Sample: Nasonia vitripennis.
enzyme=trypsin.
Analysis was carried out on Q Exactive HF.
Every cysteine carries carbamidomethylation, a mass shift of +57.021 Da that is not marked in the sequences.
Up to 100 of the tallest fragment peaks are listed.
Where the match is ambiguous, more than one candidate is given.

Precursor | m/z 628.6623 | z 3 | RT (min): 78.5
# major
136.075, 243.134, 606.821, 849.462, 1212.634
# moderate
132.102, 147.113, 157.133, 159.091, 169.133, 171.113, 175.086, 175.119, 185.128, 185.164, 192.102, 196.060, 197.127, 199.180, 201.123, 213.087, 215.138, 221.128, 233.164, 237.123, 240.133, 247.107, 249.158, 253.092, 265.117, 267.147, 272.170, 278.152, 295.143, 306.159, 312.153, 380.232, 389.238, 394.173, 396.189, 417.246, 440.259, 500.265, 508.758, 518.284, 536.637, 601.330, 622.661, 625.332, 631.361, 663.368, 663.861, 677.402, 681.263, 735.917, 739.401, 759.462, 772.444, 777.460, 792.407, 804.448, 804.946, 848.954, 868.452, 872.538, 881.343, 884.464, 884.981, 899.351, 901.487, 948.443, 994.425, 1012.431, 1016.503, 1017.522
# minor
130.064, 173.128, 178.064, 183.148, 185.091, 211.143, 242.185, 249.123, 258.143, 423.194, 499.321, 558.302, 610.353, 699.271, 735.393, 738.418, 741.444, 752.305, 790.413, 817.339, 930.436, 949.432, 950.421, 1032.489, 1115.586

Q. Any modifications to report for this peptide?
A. No reportable modification.

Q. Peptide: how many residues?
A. Residues: 16.

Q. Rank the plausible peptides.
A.
1) YTFFIPVDEGFKPAPR - 99%

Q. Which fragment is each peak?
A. 175.119: y1+; 272.170: y2+; 440.259: y4+; 772.444: y7+; 901.487: y8+; 1016.503: y9+; 508.758: y9++; 1115.586: y10+; 558.302: y10++; 1212.634: y11+; 606.821: y11++; 663.368: y12++; 265.117: b2+; 868.452: b7+; 884.464: y8-NH3+; 247.107: b2-H2O+; 394.173: b3-H2O+; 237.123: a2+; 622.661: parent-H2O+++; 312.153: internal PVD; 396.189: internal TFF; 136.075: Y immonium